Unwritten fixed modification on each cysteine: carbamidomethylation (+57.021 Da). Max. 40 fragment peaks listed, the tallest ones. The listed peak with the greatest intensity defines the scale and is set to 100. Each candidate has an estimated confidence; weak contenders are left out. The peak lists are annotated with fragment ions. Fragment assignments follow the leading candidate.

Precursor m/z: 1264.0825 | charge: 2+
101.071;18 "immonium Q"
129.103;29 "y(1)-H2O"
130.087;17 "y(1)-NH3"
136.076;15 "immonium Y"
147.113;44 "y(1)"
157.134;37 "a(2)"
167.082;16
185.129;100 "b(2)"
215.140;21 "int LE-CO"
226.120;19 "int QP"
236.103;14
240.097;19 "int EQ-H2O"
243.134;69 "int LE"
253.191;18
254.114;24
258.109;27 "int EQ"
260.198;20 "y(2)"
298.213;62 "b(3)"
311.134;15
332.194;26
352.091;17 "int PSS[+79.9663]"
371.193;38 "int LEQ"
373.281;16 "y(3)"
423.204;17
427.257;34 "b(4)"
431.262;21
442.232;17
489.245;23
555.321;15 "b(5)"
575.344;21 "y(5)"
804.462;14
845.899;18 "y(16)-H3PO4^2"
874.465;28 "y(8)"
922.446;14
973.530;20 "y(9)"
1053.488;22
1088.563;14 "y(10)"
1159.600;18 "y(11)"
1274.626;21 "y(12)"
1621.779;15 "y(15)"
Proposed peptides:
1. ALLEQPSS[+79.9663]PSYDADVNNASDLIK (prob. 0.90)
2. ALLEQPS[+79.9663]SPSYDADVNNASDLIK (prob. 0.10)
The fragments leave the site open.
PTMs: phosphorylation on S8; Chemical formula: C105H168N27O43P; Calculated mass: 2526.1527 Da; Bond coverage: 14 of 22

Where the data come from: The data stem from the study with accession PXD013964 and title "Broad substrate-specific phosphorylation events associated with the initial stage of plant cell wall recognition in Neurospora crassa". The sample material stems from Neurospora crassa. Data acquired on Q Exactive.